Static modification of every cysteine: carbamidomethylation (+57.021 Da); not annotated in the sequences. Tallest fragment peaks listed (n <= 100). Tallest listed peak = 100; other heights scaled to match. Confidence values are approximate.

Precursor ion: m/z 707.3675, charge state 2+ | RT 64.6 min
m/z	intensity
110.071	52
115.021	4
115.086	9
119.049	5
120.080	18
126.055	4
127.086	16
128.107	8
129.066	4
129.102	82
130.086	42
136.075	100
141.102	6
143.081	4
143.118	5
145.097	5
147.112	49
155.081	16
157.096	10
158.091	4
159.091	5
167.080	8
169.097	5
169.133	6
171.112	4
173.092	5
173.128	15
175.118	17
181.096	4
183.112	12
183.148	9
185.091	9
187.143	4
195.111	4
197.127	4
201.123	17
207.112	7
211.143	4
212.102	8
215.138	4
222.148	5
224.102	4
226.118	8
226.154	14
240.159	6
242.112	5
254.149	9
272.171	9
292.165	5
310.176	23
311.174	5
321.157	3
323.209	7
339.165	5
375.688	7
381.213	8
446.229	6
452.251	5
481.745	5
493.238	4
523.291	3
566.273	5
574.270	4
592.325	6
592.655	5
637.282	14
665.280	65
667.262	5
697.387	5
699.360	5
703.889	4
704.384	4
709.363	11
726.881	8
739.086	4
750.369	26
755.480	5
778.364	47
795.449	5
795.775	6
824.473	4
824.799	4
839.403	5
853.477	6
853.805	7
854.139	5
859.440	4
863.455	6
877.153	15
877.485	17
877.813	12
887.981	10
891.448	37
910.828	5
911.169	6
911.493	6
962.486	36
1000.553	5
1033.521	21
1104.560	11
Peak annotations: {"110.071": "H immonium", "115.086": "internal-AA-28", "129.066": "b2", "129.102": "y1-18", "130.086": "y1-17", "136.075": "Y immonium", "143.081": "internal-AA", "147.112": "y1", "158.091": "a3", "183.112": "internal-S[Dehydrated]L", "292.165": "y2-18", "310.176": "y2", "381.213": "y3", "446.229": "b9^2", "452.251": "y4", "481.745": "b10^2", "523.291": "y5", "637.282": "a7", "665.280": "b7", "750.369": "a8", "778.364": "b8", "863.455": "a9", "891.448": "b9", "962.486": "b10", "1033.521": "b11", "1104.560": "b12"}
Ranked matches: {"AGGS[Dehydrated]LCHILAAAYK": "highly likely"}
Molecular formula: C63H100N18O17S; Mass error: -2.1 ppm; Share of listed intensity explained: 57%; Bonds covered: 8 of 13; Taxon: Homo sapiens

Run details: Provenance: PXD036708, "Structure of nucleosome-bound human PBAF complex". The sample was taken from Homo sapiens. The sample: strain: Expi293F; material: purified recombinant PBAF complex bound to acetylated nucleosome; treatment: DSS cross-linking with ADP-BeF3. Digestion was done with trypsin. Note that the data were acquired on Q Exactive with HCD fragmentation.